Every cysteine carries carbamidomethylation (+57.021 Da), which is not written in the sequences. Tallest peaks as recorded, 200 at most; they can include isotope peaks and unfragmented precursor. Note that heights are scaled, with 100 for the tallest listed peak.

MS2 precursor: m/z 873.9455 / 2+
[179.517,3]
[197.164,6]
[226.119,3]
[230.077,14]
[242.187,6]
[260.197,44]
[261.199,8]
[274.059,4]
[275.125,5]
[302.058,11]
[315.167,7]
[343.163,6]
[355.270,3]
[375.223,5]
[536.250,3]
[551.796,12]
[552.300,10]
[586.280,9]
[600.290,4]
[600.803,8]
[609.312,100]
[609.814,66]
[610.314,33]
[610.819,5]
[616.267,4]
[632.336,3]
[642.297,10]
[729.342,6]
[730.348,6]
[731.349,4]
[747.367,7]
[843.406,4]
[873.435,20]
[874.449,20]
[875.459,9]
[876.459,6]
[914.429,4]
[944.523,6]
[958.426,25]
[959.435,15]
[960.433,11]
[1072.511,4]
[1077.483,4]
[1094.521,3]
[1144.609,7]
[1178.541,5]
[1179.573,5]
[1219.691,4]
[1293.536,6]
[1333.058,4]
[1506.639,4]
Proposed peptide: KIIVDTYGGASPHGGGAF (90%)
Elemental formula: C79H119N21O24; Precursor error: +1.6 ppm; Share of listed intensity explained: 11%; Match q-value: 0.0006; From protein: S-adenosylmethionine synthase (metK, Q1LS34); Position in protein: 248-265; Organism: Cupriavidus metallidurans; Termini: one end was not made by the enzyme; Order not shown by the fragments: K1-I2, G8-A10, P12-F18
Peak labels: b2 242.187, b3 355.270, y7 642.297, y8 729.342, y8 iso1 730.348, y8 iso2 731.349, b16-NH3(2+) 747.367, y11 914.429, y12 1077.483, y13 1178.541, y14 1293.536

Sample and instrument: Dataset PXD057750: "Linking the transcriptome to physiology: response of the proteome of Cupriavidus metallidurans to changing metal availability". Sample source (organism): Cupriavidus metallidurans CH34. Conditions of this sample: medium: Tris-buffered mineral salt medium with sodium gluconate. Digest: trypsin. Fragmentation was carried out by HCD, with Orbitrap Exploris 480 as the instrument.